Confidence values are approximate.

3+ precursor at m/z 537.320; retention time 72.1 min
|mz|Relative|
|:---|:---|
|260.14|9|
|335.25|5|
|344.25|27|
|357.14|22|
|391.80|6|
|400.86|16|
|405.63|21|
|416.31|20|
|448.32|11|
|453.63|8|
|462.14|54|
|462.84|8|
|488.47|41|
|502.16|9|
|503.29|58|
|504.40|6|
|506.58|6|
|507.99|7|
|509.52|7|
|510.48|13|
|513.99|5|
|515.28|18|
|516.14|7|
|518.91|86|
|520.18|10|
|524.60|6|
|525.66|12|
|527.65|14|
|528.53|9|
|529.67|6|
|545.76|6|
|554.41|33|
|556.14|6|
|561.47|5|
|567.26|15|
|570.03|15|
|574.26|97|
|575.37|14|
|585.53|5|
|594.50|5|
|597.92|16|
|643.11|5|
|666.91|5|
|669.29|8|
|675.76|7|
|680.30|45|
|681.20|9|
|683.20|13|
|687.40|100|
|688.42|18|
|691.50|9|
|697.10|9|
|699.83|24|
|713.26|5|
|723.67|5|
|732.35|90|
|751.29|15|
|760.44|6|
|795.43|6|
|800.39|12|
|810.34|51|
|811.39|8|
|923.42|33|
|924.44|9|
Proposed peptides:
* KVTASLSLPDPQILK	98%
Elemental formula: C73H128N18O22
Monoisotopic mass: 1608.9451 Da
Cleavages seen: 5 of 14
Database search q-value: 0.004
Organism: Rattus norvegicus
Interpreted peaks: 260.14 y2; 344.25 b7++; 357.14 y6++; 400.86 b8++; 405.63 y7++; 462.14 y8++; 669.29 b7-H2O; 675.76 b13++; 687.40 b7; 688.42 b7 M+1; 713.26 y6; 732.35 b14++; 800.39 b8; 810.34 y7; 811.39 y7 M+1; 923.42 y8; 924.44 y8 M+1

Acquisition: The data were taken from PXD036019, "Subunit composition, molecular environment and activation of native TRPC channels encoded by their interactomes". The study's record names Mus musculus and Rattus norvegicus. Recorded for this sample: material: brain plasma membrane-enriched fraction; extract: solubilised in ComplexioLyte CL-91. Proteins were cut into peptides with trypsin. Fragmentation by CID. Expect fragment mass errors of up to 0.5 m/z.